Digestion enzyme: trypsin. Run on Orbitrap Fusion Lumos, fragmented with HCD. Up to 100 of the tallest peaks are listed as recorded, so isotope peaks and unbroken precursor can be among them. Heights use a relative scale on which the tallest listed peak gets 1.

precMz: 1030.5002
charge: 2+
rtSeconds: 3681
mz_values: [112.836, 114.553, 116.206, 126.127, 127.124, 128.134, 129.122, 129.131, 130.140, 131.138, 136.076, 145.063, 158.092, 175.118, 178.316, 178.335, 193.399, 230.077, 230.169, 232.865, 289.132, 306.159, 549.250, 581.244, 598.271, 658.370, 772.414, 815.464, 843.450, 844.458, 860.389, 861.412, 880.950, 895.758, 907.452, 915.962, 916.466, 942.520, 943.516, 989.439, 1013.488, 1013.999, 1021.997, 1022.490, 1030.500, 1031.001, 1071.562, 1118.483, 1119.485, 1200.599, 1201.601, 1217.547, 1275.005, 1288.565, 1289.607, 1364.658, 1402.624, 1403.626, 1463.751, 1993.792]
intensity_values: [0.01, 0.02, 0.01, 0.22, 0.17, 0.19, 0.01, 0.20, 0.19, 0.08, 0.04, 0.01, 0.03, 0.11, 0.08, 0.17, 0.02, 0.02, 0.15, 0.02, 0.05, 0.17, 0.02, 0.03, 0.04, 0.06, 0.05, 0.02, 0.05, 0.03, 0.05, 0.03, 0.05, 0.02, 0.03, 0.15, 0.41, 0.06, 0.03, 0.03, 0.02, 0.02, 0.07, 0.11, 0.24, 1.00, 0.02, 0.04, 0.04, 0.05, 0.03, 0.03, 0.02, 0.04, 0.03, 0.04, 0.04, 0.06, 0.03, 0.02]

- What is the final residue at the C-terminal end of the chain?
  R, that is, arginine.

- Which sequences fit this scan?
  {"NDAK(tmt)NAVEEYVYEMR": "confident"}

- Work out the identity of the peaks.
  y1 = 175.12; y2 = 306.16; y4 = 598.27; y6 = 860.39; y7 = 989.44; y8 = 1118.48; y9 = 1217.55; y10 = 1288.57; y11 = 1402.62; y13 2+ = 915.96; b2 = 230.08; b4 = 658.37; b5 = 772.41; b6 = 843.45; b7 = 942.52; b8 = 1071.56; b9 = 1200.60; y1-NH3 = 158.09; y2-NH3 = 289.13; y4-NH3 = 581.24; y13-NH3 2+ = 907.45; precursor-NH3 2+ = 1022.00; precursor 2+ = 1030.50; imm Y = 136.08; whole tag = 230.17; tag reporter = 126.13; tag reporter = 127.12; tag reporter = 128.13; tag reporter = 129.13; tag reporter = 130.14; tag reporter = 131.14; b6 M+1 = 844.46; b7 M+1 = 943.52; precursor-NH3 2+ M+1 = 1022.49; y8 M+1 = 1119.49; b9 M+1 = 1201.60; y11 M+1 = 1403.63

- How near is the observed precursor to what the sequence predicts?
  Theoretical m/z 1030.5014; mass error -1.2 ppm.

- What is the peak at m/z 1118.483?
  m/z 1118.483 = y8; the last 8 residues (EEYVYEMR), charge 1+.

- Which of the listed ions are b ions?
  b2, b4, b5, b6, b7, b8 and b9.